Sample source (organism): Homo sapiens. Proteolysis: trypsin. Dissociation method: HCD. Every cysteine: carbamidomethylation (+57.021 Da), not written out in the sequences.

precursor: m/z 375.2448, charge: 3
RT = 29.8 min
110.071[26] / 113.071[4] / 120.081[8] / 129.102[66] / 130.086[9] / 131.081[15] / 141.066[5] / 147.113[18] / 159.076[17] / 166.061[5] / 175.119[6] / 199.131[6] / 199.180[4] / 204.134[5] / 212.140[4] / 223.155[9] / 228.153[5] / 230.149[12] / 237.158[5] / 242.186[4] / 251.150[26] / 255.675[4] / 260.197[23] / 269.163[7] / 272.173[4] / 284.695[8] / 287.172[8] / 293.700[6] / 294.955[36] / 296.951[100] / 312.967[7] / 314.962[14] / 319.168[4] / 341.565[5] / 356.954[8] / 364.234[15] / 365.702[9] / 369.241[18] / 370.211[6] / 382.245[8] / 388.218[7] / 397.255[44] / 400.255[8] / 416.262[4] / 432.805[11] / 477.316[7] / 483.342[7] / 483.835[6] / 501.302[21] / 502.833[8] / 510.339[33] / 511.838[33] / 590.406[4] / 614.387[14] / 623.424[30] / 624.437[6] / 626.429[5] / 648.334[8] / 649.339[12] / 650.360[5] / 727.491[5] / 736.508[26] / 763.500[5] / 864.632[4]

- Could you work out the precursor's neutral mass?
  It comes to 1122.713 Da, via (m/z − 1.00728) × 3.

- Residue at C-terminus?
  Lysine (K).

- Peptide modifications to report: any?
  No, there is none to report.

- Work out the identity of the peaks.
  m/z 147.113: y_1
m/z 260.197: y_2
m/z 397.255: y_3
m/z 199.131: y_3++
m/z 510.339: y_4
m/z 255.675: y_4++
m/z 623.424: y_5
m/z 736.508: y_6
m/z 432.805: y_7++
m/z 511.838: y_9++
m/z 341.565: y_9+++
m/z 159.076: b_2
m/z 388.218: b_4
m/z 501.302: b_5
m/z 614.387: b_6
m/z 129.102: y_1-H2O
m/z 130.086: y_1-NH3
m/z 242.186: y_2-H2O
m/z 502.833: y_9-H2O++
m/z 141.066: b_2-H2O
m/z 370.211: b_4-H2O
m/z 131.081: a_2
m/z 369.241: precursor-H2O+++
m/z 212.140: internal TK-H2O
m/z 223.155: internal IH-CO
m/z 230.149: internal TK
m/z 251.150: internal IH
m/z 269.163: internal GTK-H2O
m/z 287.172: internal GTK
m/z 364.234: internal IIH
m/z 400.255: internal GTKI
m/z 477.316: internal IIIH
m/z 110.071: imm. H

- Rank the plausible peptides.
  TGTKIIIHLK
Assignment confidence: secure